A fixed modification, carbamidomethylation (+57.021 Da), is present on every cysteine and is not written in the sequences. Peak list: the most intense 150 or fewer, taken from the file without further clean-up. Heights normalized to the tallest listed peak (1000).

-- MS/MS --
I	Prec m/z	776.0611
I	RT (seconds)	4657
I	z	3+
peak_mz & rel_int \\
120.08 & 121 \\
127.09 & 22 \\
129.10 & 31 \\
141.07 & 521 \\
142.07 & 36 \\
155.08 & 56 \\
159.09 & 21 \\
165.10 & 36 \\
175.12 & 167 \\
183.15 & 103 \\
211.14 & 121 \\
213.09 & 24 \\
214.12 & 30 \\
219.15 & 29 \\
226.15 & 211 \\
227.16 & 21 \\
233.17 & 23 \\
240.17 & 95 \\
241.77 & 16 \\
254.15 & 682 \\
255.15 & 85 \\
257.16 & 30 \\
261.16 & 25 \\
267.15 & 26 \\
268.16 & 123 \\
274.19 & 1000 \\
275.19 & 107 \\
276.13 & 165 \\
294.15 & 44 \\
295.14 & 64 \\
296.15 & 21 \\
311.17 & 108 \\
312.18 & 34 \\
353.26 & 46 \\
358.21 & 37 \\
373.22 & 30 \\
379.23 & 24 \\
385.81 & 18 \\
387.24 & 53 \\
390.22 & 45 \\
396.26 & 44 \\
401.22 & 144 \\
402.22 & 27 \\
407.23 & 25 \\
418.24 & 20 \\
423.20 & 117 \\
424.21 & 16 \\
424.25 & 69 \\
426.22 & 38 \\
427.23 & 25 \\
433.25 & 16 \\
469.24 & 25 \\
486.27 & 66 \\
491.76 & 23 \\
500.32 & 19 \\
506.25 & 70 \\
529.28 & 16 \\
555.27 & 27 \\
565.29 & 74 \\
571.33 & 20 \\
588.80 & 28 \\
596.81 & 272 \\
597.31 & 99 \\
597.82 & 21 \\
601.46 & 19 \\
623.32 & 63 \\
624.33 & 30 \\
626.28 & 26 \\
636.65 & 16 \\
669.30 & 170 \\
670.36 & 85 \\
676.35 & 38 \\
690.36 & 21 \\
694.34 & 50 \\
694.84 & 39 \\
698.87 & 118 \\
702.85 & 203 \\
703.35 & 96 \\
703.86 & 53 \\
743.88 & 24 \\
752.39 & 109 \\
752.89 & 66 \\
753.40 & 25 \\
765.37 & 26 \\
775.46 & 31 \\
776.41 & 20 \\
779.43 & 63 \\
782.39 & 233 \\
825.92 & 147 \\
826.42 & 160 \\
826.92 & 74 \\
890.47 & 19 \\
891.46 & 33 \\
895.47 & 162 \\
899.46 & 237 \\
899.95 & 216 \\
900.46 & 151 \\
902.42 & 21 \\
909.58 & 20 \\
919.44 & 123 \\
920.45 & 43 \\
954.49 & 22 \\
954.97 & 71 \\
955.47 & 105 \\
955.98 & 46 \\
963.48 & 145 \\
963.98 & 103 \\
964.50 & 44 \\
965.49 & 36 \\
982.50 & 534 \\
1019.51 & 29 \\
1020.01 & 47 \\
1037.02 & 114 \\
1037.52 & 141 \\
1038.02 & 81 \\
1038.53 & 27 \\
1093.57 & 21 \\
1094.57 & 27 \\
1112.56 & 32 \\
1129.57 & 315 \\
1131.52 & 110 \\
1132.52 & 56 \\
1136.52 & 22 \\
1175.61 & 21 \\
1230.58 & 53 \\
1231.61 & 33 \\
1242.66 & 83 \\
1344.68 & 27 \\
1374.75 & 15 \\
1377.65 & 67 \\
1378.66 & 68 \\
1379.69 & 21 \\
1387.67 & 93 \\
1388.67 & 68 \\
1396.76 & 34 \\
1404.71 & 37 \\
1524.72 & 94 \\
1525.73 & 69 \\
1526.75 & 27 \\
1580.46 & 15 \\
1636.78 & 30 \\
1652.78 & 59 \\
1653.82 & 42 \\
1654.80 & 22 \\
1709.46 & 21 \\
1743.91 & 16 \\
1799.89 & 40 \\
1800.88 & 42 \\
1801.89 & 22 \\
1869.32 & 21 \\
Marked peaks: 175.12 y1, 274.19 y2, 486.27 y4, 623.32 y5, 779.43 y6, 390.22 y6(2+), 596.81 y10(2+), 1404.71 y12, 702.85 y12(2+), 752.39 y13(2+), 825.92 y14(2+), 899.46 y15(2+), 963.48 y16(2+), 1037.02 y17(2+), 141.07 b1, 254.15 b2, 401.22 b3, 529.28 b4, 676.35 b5, 257.16 y2-NH3, 469.24 y4-NH3, 1387.67 y12-NH3, 694.34 y12-NH3(2+), 743.88 y13-NH3(2+), 954.97 y16-NH3(2+), 226.15 a2, 373.22 a3, 213.09 int PD, 233.17 int LF-CO, 261.16 int LF, 267.15 int FF-CO, 276.13 int FQ, 295.14 int FF, 423.20 int FQF, 506.25 int DRHP, 120.08 imm(F), 142.07 b1 M+1, 227.16 a2 M+1, 255.15 b2 M+1, 275.19 y2 M+1, 296.15 int FF M+1, 402.22 b3 M+1, 424.21 int FQF M+1, 597.31 y10(2+) M+1, 694.84 y12-NH3(2+) M+1, 703.35 y12(2+) M+1, 703.86 y12(2+) M+2, 752.89 y13(2+) M+1, 753.40 y13(2+) M+2, 826.42 y14(2+) M+1, 826.92 y14(2+) M+2, 899.95 y15(2+) M+1, 900.46 y15(2+) M+2, 955.47 y16-NH3(2+) M+1, 955.98 y16-NH3(2+) M+2, 963.98 y16(2+) M+1, 1037.52 y17(2+) M+1, 1038.02 y17(2+) M+2, 1388.67 y12-NH3 M+1
Best match: [+43.0058]-PLFQFFVPDALNDRHPDVR (0.99)
Formula: C107H156N30O29
Monoisotopic mass: 2325.1654 Da
Precursor error: -1.7 ppm
Intensity explained: 59%
From protein: Stalled ribosome sensor GCN1 (GCN1, Q92616)
Protein's organism: Homo sapiens
Measured neutral mass: 2325.161 Da
Residues whose order the peaks leave open: P8-D9, A10-D13, P16-D17

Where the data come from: The origin of the sample is Homo sapiens. Experimental condition: clinical group: histologically normal; time: adult; material: monocytes; extract: basic reversed-phase peptide fractionation; method: basic reversed-phase fractionation, LTQ Orbitrap Elite; fraction: 06. The protease used was trypsin. Tandem mass spectra were obtained by HCD.